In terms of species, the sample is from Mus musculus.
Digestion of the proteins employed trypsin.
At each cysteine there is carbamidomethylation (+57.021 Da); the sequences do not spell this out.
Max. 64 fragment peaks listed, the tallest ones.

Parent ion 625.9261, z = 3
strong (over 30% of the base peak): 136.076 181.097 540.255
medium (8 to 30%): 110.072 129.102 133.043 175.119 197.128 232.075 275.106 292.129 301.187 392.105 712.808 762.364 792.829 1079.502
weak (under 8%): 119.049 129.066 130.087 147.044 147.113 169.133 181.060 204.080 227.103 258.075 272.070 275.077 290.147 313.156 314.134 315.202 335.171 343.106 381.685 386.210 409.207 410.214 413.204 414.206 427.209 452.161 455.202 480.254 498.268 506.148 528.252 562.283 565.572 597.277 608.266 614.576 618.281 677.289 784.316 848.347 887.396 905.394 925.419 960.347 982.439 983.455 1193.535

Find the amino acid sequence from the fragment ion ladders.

Precursor at m/z 625.9261 and 3+, hence neutral mass 1874.756 Da.

y-ion ladder, read starting at the C-terminus, from H2O plus a proton (19.018):
y1 175.119: +156.101 = R
y2 290.147: +115.028 = D
y3 427.209: +137.062 = H
y4 528.252: +101.043 = T
y6 762.364: +234.112 = maybe A + Y, or F + S, or H + P; order not shown
y7 925.419: +163.055 = Y
y8 982.439: +57.020 = G
y9 1079.502: +97.063 = P
y10 1193.535: +114.033 = N
Between the last y ion and the whole peptide (MH+): 682.23 = an unread stretch

b ions read from the N-terminal end; the starting point is a proton (1.007):
b2 292.129: +291.122 = maybe Q + Y; order not shown
b3 452.161: +160.032 = C(+57.02)

From b 452.161, y 1193.535 and the neutral mass: 231.08 = maybe A + C(+57.02); order not shown

Partial sequence: {291.122}C{231.08}NPGY{234.112}THDR.

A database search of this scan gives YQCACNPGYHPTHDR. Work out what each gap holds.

291.122 Da is YQ, whose residues add up to 291.122.
231.08 Da is AC(+57.02), whose residues add up to 231.068.
234.112 Da is HP, whose residues add up to 234.112.
Peptide mass: 1874.758 Da (calculated).

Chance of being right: 99%
Interpreted peaks:
- 110.07: immonium H
- 133.04: immonium C(cam)
- 136.08: immonium Y
- 175.12: y1
- 204.08: int CA-CO
- 232.08: int CA
- 275.11: b2-NH3
- 290.15: y2
- 292.13: b2
- 313.16: y5 2+
- 381.69: y6 2+
- 392.11: int CAC
- 427.21: y3
- 452.16: b3
- 455.20: int PGYH
- 506.15: int CACN
- 528.25: y4
- 540.26: y9 2+
- 597.28: y10 2+
- 677.29: y11 2+
- 712.81: y12 2+
- 762.36: y6
- 784.32: y13-NH3 2+
- 792.83: y13 2+
- 848.35: y14-NH3 2+
- 925.42: y7
- 982.44: y8
- 1079.50: y9
- 1193.54: y10